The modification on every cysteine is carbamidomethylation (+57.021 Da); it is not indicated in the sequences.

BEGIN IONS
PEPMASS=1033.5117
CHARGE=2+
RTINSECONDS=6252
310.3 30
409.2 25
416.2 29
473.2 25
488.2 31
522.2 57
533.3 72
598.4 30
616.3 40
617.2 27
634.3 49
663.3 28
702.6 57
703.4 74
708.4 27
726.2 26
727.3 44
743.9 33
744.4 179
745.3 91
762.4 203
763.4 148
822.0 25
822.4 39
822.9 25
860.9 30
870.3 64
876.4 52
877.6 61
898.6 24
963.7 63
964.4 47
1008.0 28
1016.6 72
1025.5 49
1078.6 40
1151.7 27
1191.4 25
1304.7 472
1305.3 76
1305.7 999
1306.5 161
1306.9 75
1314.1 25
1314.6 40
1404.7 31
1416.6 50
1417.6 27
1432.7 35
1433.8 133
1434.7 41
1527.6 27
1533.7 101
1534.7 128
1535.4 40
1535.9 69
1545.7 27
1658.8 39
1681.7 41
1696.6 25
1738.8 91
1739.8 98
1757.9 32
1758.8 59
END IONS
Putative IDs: {"ASAVGFTQPEDSPAWLVYK": "99%"}
Molecular formula: C96H140N22O29
Calculated mass: 2065.0157 Da
Mass error: -3.3 ppm
Bond coverage: 10 of 18
Observed mass: 2065.009 Da
Interpreted peaks:
| m/z | ion |
|---|---|
| 310.3 | y2 |
| 409.2 | y3 |
| 522.2 | y4 |
| 533.3 | b6 |
| 616.3 | b7-H2O |
| 634.3 | b7 |
| 708.4 | y5 |
| 744.4 | b8-H2O |
| 762.4 | b8 |
| 876.4 | y7 |
| 963.7 | y8 |
| 1078.6 | y9 |
| 1304.7 | y11 |
| 1432.7 | y12 |
| 1527.6 | b15-NH3 |
| 1533.7 | y13 |
| 1738.8 | b17-H2O |

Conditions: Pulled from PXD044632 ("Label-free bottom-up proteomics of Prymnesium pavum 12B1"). The biological source of the sample is Prymnesium parvum. Sample conditions: strain: 12B1; material: lyophilized cell pellet; extract: tryptic peptides (urea/SDS lysate). Proteins were digested with trypsin. Measured on Orbitrap Fusion (CID). Fragment masses are of low resolution, good to about 0.5 m/z.